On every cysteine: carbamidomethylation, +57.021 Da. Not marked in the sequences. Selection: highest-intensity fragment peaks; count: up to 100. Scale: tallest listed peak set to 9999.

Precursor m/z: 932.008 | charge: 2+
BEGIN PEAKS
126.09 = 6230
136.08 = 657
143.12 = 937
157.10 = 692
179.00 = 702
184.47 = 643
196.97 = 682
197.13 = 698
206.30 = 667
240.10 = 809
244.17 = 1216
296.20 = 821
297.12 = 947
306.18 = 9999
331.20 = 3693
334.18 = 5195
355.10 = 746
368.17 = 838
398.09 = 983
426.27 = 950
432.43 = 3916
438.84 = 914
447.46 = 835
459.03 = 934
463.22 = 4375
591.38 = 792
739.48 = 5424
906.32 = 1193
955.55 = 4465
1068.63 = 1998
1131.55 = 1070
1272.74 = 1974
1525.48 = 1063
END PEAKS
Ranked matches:
1. [Acetyl]-KYEQGFITDPVVLSPK	95%
Monoisotopic mass: 1861.9826 Da; Intensity explained: 60%; Bonds covered: 7 of 15; Protein's organism: Homo sapiens; Precursor neutral mass: 1862.001 Da
Annotated peaks:
* 244.17 = y2
* 331.20 = y3
* 739.48 = y7
* 955.55 = y9
* 1068.63 = y10
* 334.18 = b2
* 463.22 = b3
* 426.27 = y4-H2O
* 143.12 = a1
* 306.18 = a2
* 197.13 = internal PV
* 296.20 = internal PVV
* 136.08 = imm. Y

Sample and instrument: The sample was sourced from Homo sapiens. Proteins were subjected to digestion with trypsin. For these spectra the fragmentation method was HCD.